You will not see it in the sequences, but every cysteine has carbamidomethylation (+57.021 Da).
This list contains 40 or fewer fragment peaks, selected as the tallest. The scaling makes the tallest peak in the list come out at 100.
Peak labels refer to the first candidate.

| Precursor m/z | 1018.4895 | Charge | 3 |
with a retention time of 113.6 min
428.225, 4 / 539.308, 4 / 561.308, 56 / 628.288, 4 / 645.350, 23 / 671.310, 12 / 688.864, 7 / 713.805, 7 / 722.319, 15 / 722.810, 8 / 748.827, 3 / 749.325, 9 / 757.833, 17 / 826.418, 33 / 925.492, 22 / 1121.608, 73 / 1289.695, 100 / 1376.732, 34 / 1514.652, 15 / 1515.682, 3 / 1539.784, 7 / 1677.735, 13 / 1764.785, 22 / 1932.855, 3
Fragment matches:
539.308 → y4
826.418 → y7
925.492 → y8
1121.608 → y10
561.308 → y10++
1289.695 → y12
645.350 → y12++
1376.732 → y13
688.864 → y13++
1539.784 → y14
428.225 → b4
671.310 → b6
628.288 → b13++
722.319 → b15++
1514.652 → b16
757.833 → b16++
1677.735 → b17
1764.785 → b18
1932.855 → b20
713.805 → b15-NH3++
748.827 → b16-H2O++
749.325 → b16-NH3++
Sequences that fit: {"RVGDQDTGPNTGGMGAYSPAPVVTADVHQR": "90%"}
PTMs: none
Precursor error: +1.5 ppm
Matched intensity: 98%
Backbone bonds with an ion: 11 of 29
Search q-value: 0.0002
Protein: Phosphoribosylamine--glycine ligase (purD, Q88DK2)
Protein positions: 216-245
Taxon: Pseudomonas putida
Stretches of unproven order: R1-D4, Q5-D6, T7-G13, M14-G15, P19-A20, P21-V22, T24-D26, V27-R30

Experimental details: The specimen is from Pseudomonas putida KT2440. Sample conditions: strain: PaW85 (KT2440 isogenic); material: whole cells; genotype: truA deletion; medium: M9 glucose + casamino acids; time: mid-log phase. The protein sample was treated with trypsin for digestion. MS instrument: LTQ Orbitrap XL.